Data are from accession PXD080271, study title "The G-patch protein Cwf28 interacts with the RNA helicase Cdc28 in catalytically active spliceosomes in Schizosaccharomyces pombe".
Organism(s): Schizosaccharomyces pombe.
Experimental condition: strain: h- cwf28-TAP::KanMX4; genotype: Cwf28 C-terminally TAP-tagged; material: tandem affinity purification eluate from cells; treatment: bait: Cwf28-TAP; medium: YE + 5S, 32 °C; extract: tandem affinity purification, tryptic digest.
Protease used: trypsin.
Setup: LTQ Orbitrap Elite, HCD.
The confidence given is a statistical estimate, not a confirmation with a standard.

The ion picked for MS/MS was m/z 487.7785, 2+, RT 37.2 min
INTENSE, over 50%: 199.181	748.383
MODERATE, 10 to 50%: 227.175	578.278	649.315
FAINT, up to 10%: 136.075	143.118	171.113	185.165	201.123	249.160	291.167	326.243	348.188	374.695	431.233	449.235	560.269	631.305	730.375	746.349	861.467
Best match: LIVAETGSGK (very high)
Elemental formula: C42H75N11O15; Calculated monoisotopic mass: 973.5444 Da; Precursor error: -2.0 ppm; Bond coverage: 7 of 9; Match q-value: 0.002; Protein's organism: Schizosaccharomyces pombe; Measured neutral mass: 973.542 Da; Cleavage: one end was not made by the enzyme
Assigned peaks: int. VA-CO (143.118), int. VA (171.113), a2 (199.181), b2 (227.175), y3 (291.167), b3 (326.243), y4 (348.188), y8 2+ (374.695), y9 2+ (431.233), y5 (449.235), y6-H2O (560.269), y6 (578.278), y7-H2O (631.305), y7 (649.315), y8-H2O (730.375), y8 (748.383), y9 (861.467)